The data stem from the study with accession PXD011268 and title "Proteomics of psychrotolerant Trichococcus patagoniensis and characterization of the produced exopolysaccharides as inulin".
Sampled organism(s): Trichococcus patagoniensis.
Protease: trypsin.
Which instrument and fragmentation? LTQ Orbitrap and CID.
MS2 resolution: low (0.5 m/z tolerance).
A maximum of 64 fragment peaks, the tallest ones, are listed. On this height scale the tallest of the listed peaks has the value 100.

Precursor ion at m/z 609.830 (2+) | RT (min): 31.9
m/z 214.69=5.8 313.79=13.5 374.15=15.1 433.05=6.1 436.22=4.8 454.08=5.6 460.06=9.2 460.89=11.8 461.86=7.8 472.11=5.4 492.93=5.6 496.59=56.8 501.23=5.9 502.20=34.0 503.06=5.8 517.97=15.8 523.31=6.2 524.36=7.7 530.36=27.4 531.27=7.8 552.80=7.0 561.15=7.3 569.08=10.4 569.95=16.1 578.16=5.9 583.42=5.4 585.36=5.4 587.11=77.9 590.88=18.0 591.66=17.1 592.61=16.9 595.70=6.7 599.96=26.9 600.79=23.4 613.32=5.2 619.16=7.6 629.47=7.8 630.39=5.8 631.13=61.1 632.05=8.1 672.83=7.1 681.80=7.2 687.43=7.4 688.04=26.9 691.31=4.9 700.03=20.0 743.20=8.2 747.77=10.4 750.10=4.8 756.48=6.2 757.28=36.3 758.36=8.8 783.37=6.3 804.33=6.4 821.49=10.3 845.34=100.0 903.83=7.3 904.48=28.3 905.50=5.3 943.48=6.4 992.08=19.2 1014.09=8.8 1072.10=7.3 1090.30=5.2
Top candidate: LLM[+15.9949]PEFPVEK
Confidence: strong
PTMs: oxidation on M3 | Molecular formula: C57H91N11O16S | Intensity explained: 20% | Bonds covered: 5 of 9 | Taxon: Trichococcus patagoniensis | Observed mass: 1217.645 Da | Residues whose order the peaks leave open: P4-E5, P7-V8, E9-K10
Assigned peaks: 845.34 (y_7), 496.59 (y_8++), 374.15 (b_3), 619.16 (y_5), 943.48 (b_8), 472.11 (y_4)